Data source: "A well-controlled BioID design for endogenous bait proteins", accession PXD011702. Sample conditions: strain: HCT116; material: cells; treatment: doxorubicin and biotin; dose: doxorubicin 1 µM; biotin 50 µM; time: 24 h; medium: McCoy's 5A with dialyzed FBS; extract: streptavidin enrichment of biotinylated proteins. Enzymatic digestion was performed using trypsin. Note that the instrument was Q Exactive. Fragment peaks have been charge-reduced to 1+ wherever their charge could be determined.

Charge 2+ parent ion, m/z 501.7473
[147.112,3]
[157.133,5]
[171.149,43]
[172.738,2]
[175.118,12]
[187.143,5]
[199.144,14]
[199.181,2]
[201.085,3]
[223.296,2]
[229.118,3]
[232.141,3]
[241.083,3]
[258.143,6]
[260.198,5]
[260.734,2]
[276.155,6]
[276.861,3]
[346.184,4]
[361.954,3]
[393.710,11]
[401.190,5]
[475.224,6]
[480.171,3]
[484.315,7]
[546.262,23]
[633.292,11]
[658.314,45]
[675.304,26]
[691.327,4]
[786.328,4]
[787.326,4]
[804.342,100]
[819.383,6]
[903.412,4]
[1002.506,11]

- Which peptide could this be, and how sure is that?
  {"VVEEAENGR": 0.99}

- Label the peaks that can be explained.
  {"y7+": 804.342, "a2+": 171.149, "y6+": 675.304, "y5+": 546.262, "b2+": 199.144, "y1+": 175.118, "y4+": 475.224, "y7-NH3+": 787.326, "y3+": 346.184, "y7-H2O+": 786.328, "y8+": 903.412, "EA internal": 201.085, "y2+": 232.141, "VE internal": 229.118}

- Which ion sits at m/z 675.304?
  m/z 675.304: y6+, the last 6 residues (EAENGR), charge 1+.

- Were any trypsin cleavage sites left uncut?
  Zero missed sites.